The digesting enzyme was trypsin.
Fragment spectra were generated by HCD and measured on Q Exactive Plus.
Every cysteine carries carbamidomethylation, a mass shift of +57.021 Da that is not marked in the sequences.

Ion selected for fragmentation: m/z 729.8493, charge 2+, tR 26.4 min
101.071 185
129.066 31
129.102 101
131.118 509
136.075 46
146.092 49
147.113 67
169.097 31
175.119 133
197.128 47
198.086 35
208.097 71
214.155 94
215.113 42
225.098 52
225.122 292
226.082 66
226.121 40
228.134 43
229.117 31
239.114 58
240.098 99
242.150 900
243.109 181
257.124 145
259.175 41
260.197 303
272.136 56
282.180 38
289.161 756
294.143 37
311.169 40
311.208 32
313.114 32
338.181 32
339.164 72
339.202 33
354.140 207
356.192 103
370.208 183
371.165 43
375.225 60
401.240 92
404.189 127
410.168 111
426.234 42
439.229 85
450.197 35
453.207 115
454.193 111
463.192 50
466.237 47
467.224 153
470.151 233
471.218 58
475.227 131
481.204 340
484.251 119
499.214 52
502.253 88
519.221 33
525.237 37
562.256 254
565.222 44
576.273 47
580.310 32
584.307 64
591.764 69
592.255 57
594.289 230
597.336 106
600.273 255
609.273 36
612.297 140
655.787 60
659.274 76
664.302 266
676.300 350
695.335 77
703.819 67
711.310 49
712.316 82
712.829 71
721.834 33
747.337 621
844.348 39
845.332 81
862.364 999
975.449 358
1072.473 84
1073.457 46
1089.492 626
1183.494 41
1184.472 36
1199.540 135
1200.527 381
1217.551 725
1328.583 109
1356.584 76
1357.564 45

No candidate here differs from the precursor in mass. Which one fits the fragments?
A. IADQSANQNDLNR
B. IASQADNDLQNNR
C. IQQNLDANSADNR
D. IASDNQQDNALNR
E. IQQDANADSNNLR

C (IQQNLDANSADNR). Matched b and y ions by option: 2 for A, 2 for B, 16 for C, 2 for D and 6 for E.

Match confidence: secure
Peak labels: immonium Q (101.07) | y(1) (175.12) | a(2) (214.16) | internal QN-CO (215.11) | b(2)-NH3 (225.12) | internal NL (228.13) | internal LD (229.12) | b(2) (242.15) | internal QN (243.11) | internal QQ (257.12) | y(2)-NH3 (272.14) | y(2) (289.16) | internal QNL (356.19) | b(3) (370.21) | internal QQN (371.17) | y(3) (404.19) | b(4)-H2O (466.24) | b(4)-NH3 (467.22) | internal QNLD (471.22) | y(4) (475.23) | b(4) (484.25) | y(5) (562.26) | b(5)-NH3 (580.31) | b(5) (597.34) | y(11)-H2O^2+ (600.27) | y(11)^2+ (609.27) | y(6)-NH3 (659.27) | y(12)-H2O^2+ (664.30) | y(6) (676.30) | b(6)-NH3 (695.34) | y(7) (747.34) | y(8)-H2O (844.35) | y(8)-NH3 (845.33) | y(8) (862.36) | y(9) (975.45) | y(10)-NH3 (1072.47) | y(10) (1089.49) | y(11)-H2O (1199.54) | y(11)-NH3 (1200.53) | y(11) (1217.55) | y(12)-NH3 (1328.58)